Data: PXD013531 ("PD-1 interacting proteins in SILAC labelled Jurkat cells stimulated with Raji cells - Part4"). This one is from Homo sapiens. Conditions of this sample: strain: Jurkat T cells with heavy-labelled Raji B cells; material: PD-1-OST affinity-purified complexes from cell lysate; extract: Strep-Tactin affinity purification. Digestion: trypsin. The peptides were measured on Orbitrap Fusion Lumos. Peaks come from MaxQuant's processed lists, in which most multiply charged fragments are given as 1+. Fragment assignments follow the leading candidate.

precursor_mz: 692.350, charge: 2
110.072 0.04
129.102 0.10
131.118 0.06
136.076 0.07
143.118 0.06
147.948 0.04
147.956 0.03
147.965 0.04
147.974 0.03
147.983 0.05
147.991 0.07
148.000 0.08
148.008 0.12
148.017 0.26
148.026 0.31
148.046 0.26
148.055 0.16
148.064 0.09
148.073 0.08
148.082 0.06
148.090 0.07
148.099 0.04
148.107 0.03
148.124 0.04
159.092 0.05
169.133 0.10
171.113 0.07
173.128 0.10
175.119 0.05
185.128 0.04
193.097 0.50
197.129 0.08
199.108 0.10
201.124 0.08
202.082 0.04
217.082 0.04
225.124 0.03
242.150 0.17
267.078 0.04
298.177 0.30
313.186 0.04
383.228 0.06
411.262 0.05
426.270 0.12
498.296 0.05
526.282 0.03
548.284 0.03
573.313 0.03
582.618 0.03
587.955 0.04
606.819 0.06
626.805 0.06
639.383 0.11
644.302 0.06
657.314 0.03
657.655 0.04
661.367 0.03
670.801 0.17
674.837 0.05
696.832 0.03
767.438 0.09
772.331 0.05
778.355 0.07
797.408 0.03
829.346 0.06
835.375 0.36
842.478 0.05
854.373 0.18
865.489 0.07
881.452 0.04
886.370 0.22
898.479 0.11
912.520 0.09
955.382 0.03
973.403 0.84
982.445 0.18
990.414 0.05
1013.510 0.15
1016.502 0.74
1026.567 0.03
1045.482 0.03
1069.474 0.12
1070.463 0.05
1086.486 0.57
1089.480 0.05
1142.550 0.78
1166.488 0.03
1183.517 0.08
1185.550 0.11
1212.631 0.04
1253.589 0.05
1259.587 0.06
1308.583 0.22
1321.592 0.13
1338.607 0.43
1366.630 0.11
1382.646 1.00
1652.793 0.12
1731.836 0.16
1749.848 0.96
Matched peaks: 185.128 -> y1 +R(+10.01); 313.186 -> y2 +Q; 426.270 -> y3 +L; 639.383 -> y5 +NV; 767.438 -> y6 +Q; 898.479 -> y7 +M; 1013.510 -> y8 +D; 1142.550 -> y9 +E; 242.150 -> b2 +LQ; 881.452 -> y7-NH3; 1253.589 -> y10-NH3; 626.805 -> y10-H2O++; 225.124 -> b2-NH3
Top candidate: LQEDMQNVLQR(+10.01) (confidence 0.90)
Taxon: Homo sapiens
Neutral mass: 1382.685 Da
Order taken from the database: L1-Q2, N7-V8